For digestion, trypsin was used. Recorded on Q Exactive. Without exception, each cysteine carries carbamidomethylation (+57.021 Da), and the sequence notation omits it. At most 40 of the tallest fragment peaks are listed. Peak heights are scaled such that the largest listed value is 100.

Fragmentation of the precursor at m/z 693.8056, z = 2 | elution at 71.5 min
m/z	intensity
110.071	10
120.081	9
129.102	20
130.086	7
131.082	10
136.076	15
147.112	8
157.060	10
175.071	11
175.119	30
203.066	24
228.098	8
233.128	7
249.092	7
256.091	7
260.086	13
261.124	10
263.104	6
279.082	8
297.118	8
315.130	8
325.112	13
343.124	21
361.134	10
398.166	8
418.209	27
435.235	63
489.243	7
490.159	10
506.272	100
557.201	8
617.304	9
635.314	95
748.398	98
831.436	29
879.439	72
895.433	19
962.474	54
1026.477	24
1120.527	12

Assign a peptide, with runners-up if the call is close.
SDGTM[Oxidation]MLEAPYR
Posterior probability: 0.95

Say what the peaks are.
y1: 175.119
y3: 435.235
y4: 506.272
y5: 635.314
y6: 748.398
y7: 879.439
y8: 1026.477
b2: 203.066
b3: 260.086
b4: 361.134
y3-NH3: 418.209
y4-NH3: 489.243
y5-H2O: 617.304
y8-CH4SO: 962.474
b4-H2O: 343.124
b5-H2O: 490.159
a2: 175.071
int. PY-CO: 233.128
int. TM[Oxidation]: 249.092
int. PY: 261.124
int. M[Oxidation]M: 279.082
immonium Y: 136.076